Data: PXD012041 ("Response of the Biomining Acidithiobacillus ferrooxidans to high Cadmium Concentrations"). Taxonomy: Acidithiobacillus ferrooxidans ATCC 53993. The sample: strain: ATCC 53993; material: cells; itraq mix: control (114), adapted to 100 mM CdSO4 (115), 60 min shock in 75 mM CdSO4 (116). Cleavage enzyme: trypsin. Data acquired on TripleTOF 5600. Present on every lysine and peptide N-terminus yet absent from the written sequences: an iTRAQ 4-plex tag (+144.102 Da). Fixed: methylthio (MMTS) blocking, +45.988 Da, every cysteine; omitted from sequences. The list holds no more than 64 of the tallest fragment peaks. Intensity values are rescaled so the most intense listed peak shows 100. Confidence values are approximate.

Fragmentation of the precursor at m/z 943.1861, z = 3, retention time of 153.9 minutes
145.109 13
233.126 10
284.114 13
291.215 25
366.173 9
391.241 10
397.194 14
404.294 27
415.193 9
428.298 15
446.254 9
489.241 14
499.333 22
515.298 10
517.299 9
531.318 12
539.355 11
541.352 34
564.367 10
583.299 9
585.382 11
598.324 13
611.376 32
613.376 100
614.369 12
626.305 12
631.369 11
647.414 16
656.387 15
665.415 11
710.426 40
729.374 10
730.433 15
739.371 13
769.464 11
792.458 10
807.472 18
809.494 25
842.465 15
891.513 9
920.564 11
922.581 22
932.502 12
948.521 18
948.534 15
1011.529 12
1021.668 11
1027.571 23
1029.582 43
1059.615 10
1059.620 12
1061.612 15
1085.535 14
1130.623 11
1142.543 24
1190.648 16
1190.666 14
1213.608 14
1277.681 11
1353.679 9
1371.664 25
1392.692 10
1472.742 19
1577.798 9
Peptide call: LLGANPVIVGTAGQDFTPYLDHLK (high, 99%)
Mods: only the fixed ones | Formula: C125[13C]6H207N31[15N]2O36 | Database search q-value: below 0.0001 | Protein's organism: Acidithiobacillus ferrooxidans | Observed mass: 2826.536 Da
Peak identities:
cleaved tag	145.109
y1	291.215
LDH internal	366.173
y2	404.294
b3	428.298
b4	499.333
y7^2	515.298
y3	541.352
a5	585.382
b5	613.376
y4	656.387
b6	710.426
PYLDHL internal	739.371
y5	769.464
b7-NH3	792.458
b7	809.494
b8	922.581
b9	1021.668
y7	1029.582
y8	1130.623
y9	1277.681
y10	1392.692
y12	1577.798